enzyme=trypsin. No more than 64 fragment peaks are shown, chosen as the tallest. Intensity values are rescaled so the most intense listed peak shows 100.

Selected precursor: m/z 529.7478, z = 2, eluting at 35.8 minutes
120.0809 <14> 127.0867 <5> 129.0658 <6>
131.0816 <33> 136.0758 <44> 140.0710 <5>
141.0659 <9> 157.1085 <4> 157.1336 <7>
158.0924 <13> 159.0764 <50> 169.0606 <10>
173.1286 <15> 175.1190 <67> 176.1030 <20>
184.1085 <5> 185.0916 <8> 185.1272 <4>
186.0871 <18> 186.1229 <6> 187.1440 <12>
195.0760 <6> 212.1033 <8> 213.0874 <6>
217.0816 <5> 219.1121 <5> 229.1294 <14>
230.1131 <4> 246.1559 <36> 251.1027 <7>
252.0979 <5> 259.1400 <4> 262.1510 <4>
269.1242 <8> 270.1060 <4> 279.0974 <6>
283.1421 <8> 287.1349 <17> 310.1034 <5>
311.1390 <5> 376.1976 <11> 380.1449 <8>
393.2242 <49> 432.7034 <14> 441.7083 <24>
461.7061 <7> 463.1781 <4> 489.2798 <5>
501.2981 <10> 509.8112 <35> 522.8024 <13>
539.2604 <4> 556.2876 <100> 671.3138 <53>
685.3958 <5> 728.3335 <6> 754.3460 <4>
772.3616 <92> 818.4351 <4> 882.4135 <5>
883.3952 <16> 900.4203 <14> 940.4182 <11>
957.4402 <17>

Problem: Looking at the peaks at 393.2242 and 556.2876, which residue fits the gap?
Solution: A gap of 163.0634 fits tyrosine (Y), residue mass 163.0633.

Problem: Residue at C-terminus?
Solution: R (arginine).

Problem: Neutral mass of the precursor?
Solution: 1057.481 Da, obtained as 2 × (m/z − 1.00728).

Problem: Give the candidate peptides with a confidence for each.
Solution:
1. TGQTDYFAR [confident]

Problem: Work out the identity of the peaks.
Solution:
y_1 +R 175.1190
y_2 +A 246.1559
y_3 +F 393.2242
y_4 +Y 556.2876
y_5 +D 671.3138
y_6 +T 772.3616
y_7 +Q 900.4203
y_8 +G 957.4402
b_2 +TG 159.0764
b_3 +Q 287.1349
y_1-H2O 157.1085
y_1-NH3 158.0924
y_2-NH3 229.1294
y_3-NH3 376.1976
y_4-NH3 539.2604
y_6-H2O 754.3460
y_7-H2O 882.4135
y_7-NH3 883.3952
y_7-H2O^2+ 441.7083
y_8-NH3 940.4182
b_2-H2O 141.0659
b_3-H2O 269.1242
b_3-NH3 270.1060
a_2 131.0816
a_3 259.1400
int GQ 186.0871
int QT-H2O 212.1033
int TD 217.0816
int FA 219.1121
int QT 230.1131
int DY-CO 251.1027
int DY 279.0974
int YF-CO 283.1421
int YF 311.1390
int TDY 380.1449
imm(F) 120.0809
imm(Y) 136.0758

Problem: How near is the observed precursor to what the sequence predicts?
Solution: That is an error of -1.7 ppm, since the calculated m/z is 529.7487.

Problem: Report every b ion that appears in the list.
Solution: b2 and b3.

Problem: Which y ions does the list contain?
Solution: y1, y2, y3, y4, y5, y6, y7 and y8.

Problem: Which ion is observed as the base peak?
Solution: Peak at m/z 556.2876, assigned y_4: the last 4 residues (YFAR), charge 1+.